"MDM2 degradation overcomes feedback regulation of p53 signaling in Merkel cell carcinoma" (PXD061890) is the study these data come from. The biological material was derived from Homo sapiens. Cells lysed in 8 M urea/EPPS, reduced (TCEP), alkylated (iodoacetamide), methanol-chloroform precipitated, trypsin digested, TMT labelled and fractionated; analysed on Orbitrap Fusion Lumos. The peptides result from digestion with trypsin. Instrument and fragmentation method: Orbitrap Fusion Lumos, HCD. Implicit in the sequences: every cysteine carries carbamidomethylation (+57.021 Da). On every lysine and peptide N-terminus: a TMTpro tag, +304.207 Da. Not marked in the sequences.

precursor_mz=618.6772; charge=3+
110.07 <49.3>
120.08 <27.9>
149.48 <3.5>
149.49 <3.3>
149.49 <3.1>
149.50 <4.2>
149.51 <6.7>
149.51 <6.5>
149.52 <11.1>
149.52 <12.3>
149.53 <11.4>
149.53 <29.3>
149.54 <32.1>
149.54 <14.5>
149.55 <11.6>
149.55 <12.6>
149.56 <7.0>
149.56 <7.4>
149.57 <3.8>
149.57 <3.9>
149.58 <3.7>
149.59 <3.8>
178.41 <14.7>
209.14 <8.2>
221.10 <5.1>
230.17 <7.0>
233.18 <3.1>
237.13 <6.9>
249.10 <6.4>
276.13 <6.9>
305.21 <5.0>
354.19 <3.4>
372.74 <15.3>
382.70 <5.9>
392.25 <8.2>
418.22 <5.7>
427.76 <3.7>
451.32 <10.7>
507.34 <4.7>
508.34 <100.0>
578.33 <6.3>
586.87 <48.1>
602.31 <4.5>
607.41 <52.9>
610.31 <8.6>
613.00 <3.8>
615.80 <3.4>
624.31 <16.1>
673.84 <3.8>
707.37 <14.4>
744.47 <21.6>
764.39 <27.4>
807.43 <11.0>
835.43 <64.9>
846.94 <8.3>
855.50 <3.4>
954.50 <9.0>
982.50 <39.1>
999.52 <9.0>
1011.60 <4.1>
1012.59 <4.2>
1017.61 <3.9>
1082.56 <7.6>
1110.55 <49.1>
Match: SWEGAFQHVGK
Posterior probability: 99%
Modified residues: only the fixed ones; Molecular formula: C73[13C]14H130N18[15N]4O22; Precursor error: +0.9 ppm; Share of listed intensity explained: 63%; Cleavages seen: 10 of 10; Precursor neutral mass: 1853.010 Da; Specificity: one end was not made by the enzyme; Residues whose order the peaks leave open: none
Annotation:
508.34 → y2
835.43 → b5
607.41 → y3
110.07 → imm. H
1110.55 → b7
982.50 → b6
120.08 → imm. F
764.39 → b4
744.47 → y4
624.31 → b8^2
372.74 → y4^2
707.37 → b3
807.43 → a5
451.32 → y1
954.50 → a6
209.14 → internal HV-28
392.25 → b1
1082.56 → a7
276.13 → internal FQ
237.13 → internal HV
578.33 → b2
305.21 → tag ion
673.84 → b9^2
613.00 → precursor-17^3
615.80 → b8-17^2
855.50 → y5-17